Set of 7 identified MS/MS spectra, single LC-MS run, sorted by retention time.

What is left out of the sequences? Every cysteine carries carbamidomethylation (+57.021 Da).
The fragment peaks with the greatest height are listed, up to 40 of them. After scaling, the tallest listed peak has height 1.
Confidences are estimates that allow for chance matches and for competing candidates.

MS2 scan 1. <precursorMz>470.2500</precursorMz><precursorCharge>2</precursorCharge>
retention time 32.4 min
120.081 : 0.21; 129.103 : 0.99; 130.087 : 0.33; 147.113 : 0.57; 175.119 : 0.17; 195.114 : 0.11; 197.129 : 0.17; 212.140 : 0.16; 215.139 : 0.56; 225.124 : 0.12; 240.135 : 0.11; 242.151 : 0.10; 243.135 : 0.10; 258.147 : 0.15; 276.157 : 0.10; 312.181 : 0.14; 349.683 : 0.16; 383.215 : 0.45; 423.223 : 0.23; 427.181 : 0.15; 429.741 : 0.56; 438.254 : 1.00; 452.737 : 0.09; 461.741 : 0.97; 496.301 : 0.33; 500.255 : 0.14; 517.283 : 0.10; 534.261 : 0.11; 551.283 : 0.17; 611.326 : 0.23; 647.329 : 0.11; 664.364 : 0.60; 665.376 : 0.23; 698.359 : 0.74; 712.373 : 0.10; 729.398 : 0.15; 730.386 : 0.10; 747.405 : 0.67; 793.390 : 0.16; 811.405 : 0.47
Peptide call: KM[Oxidation]IQFEK
Confidence: 90%
Runners-up: -
Annotated peaks: imm(F) at 120.081, y1-H2O+ at 129.103, y1-NH3+ at 130.087, y1+ at 147.113, b2-CH4SO+ at 212.140, y2-H2O+ at 258.147, y2+ at 276.157, y3+ at 423.223, prec-CH4SO++ at 438.254, prec-NH3++ at 461.741, b4-NH3+ at 500.255, b4+ at 517.283, y4-NH3+ at 534.261, y4+ at 551.283, b5-NH3+ at 647.329, y5+ at 664.364, b6-CH4SO+ at 729.398, y6-CH4SO+ at 747.405, b6+ at 793.390, y6+ at 811.405

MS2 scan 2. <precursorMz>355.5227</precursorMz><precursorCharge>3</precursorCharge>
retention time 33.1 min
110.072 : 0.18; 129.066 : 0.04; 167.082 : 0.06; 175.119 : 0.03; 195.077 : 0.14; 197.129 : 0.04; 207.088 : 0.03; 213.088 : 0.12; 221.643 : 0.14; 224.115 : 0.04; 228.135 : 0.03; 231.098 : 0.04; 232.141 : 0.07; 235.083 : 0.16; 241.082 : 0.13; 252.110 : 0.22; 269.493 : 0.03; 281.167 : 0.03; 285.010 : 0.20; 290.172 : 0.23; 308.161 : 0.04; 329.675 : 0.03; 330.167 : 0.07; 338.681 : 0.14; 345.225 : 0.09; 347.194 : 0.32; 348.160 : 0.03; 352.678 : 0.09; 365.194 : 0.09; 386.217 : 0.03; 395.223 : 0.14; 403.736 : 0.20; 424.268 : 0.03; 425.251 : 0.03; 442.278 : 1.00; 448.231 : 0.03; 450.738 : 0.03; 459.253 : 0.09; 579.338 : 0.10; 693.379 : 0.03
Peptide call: EELNHPLGR
Confidence: 99%
Runners-up: -
Annotated peaks: imm(H) at 110.072, y1+ at 175.119, y4++ at 221.643, int(NH-CO) at 224.115, int(LN) at 228.135, a2+ at 231.098, y2+ at 232.141, b2-H2O+ at 241.082, int(NH) at 252.110, y7+++ at 269.493, y5++ at 290.172, y6-NH3++ at 338.681, y3+ at 345.225, y6++ at 347.194, int(LNH) at 365.194, y7-NH3++ at 395.223, y7++ at 403.736, y4-H2O+ at 424.268, y4-NH3+ at 425.251, y4+ at 442.278, y8-H2O++ at 459.253, y5+ at 579.338, y6+ at 693.379

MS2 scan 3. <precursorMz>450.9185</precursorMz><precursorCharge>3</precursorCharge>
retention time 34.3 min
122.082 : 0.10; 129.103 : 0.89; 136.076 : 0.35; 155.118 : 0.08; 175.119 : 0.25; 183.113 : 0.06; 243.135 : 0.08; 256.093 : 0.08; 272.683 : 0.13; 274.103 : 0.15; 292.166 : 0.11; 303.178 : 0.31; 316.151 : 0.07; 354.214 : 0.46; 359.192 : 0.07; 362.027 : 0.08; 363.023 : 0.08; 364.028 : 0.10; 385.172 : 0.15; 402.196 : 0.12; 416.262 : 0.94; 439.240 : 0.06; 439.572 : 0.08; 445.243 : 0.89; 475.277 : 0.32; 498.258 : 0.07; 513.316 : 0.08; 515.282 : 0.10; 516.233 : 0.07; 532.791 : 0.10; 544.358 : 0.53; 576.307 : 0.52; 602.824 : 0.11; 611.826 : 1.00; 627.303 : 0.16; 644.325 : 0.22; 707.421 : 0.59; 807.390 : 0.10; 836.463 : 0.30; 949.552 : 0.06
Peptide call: KASDLEYKIQR
Confidence: 99%
Runners-up: -
Annotated peaks: imm(Y) at 136.076, y1+ at 175.119, b2-NH3+ at 183.113, int(LE) at 243.135, int(ASD-H2O) at 256.093, y4++ at 272.683, int(ASD) at 274.103, int(YK) at 292.166, y2+ at 303.178, int(SDL) at 316.151, y5++ at 354.214, b4-NH3+ at 385.172, b4+ at 402.196, y3+ at 416.262, prec-NH3+++ at 445.243, y7++ at 475.277, b5-NH3+ at 498.258, b5+ at 515.282, y8++ at 532.791, y4+ at 544.358, y9++ at 576.307, y10-H2O++ at 602.824, y10++ at 611.826, b6-NH3+ at 627.303, b6+ at 644.325, y5+ at 707.421, b7+ at 807.390, y6+ at 836.463, y7+ at 949.552

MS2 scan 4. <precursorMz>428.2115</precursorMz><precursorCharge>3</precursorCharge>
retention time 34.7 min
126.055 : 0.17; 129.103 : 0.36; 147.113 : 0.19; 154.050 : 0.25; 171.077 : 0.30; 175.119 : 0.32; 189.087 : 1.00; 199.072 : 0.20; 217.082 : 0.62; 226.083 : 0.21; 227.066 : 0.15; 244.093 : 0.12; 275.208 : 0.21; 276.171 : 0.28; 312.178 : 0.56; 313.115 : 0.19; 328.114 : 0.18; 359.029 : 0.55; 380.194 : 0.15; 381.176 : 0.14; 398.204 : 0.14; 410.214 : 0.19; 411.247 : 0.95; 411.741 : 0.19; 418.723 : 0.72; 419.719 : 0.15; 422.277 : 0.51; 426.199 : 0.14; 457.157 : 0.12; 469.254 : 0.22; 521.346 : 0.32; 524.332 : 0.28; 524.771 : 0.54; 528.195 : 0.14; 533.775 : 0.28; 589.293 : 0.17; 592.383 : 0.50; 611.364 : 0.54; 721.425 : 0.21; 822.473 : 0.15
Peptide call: SQ[Deamidated]EDTEAVFKK
Confidence: 99%
Runners-up: -
Annotated peaks: y1-H2O+ at 129.103, y1+ at 147.113, a2+ at 189.087, b2-H2O+ at 199.072, b2+ at 217.082, y2+ at 275.208, int(FK) at 276.171, b3-H2O+ at 328.114, y7++ at 411.741, y3+ at 422.277, y8++ at 469.254, y4+ at 521.346, y9-H2O++ at 524.771, y9++ at 533.775, y10-H2O++ at 589.293, y5+ at 592.383, y6+ at 721.425, y7+ at 822.473

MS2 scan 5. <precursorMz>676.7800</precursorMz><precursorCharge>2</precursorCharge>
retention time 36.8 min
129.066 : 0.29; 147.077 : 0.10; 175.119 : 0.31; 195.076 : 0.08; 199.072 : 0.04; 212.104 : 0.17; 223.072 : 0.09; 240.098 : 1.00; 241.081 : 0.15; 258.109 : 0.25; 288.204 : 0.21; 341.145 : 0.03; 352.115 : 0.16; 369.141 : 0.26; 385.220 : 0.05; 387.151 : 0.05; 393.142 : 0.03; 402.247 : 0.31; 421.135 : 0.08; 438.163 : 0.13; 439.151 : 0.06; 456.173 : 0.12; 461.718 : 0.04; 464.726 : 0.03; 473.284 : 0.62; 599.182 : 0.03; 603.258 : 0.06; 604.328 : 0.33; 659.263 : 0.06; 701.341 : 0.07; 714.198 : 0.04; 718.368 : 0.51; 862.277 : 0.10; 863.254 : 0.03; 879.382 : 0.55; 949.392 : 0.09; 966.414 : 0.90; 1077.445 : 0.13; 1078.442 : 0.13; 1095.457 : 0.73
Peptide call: EQESCN[Deamidated]MANIR
Confidence: 90%
Runners-up: -
Annotated peaks: y1+ at 175.119, b2-H2O+ at 240.098, b2-NH3+ at 241.081, b2+ at 258.109, y2+ at 288.204, b3-H2O+ at 369.141, y3-NH3+ at 385.220, b3+ at 387.151, y3+ at 402.247, b4-H2O+ at 456.173, y4+ at 473.284, y10-H2O++ at 603.258, y5+ at 604.328, b7-H2O+ at 862.277, b7-NH3+ at 863.254, y7+ at 879.382, y8-NH3+ at 949.392, y8+ at 966.414, y9-H2O+ at 1077.445, y9-H2O+ M+1 at 1078.442, y9+ at 1095.457

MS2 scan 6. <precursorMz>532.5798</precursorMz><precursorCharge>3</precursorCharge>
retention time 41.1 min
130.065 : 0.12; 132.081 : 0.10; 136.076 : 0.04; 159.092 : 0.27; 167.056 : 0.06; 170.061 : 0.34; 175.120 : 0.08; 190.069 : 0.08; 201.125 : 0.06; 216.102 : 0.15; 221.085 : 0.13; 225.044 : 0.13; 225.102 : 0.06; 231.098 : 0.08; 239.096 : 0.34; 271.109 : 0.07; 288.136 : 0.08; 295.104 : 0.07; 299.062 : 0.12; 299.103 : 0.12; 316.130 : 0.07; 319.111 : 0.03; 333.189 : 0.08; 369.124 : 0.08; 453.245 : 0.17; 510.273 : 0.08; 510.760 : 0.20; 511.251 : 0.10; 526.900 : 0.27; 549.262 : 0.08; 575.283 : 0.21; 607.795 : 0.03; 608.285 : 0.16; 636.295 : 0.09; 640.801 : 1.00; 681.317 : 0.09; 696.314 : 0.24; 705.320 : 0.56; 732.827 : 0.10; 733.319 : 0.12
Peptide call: WEMEDRLSSESAR
Confidence: 99%
Runners-up: -
Annotated peaks: imm(W) at 159.092, y1+ at 175.120, int(LS) at 201.125, a2+ at 288.136, b2+ at 316.130, y3+ at 333.189, y8++ at 453.245, y9++ at 510.760, prec-NH3+++ at 526.900, y5+ at 549.262, y10++ at 575.283, y6+ at 636.295, y11++ at 640.801, y12-H2O++ at 696.314, y12++ at 705.320

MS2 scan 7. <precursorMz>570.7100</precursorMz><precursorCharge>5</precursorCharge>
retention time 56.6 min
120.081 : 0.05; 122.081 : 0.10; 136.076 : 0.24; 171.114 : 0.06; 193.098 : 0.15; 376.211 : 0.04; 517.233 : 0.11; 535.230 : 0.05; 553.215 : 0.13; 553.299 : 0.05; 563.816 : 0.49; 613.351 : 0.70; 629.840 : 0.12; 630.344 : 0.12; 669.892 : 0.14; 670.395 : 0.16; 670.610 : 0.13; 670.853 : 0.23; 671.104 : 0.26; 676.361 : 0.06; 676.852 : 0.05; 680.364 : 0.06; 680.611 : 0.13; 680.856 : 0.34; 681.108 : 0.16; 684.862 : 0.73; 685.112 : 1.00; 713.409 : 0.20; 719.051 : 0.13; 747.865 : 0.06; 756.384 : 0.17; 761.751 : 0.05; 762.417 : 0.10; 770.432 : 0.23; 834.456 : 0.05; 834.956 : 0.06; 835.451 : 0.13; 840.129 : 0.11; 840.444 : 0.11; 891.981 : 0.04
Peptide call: IGYSFKKDEIENSIVHRVQGVFQR
Confidence: 90%
Runners-up: -
Annotated peaks: imm(F) at 120.081, imm(Y) at 136.076, b2+ at 171.114, y9+++ at 376.211, y9++ at 563.816, y10++ at 613.351, y11++ at 669.892, y11++ M+1 at 670.395, y12++ at 713.409, b13-NH3++ at 747.865, b13++ at 756.384, y13++ at 770.432, y14++ at 834.956

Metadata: The sample was taken from Homo sapiens. Peptides were produced with trypsin as the protease. Fragmentation type: HCD.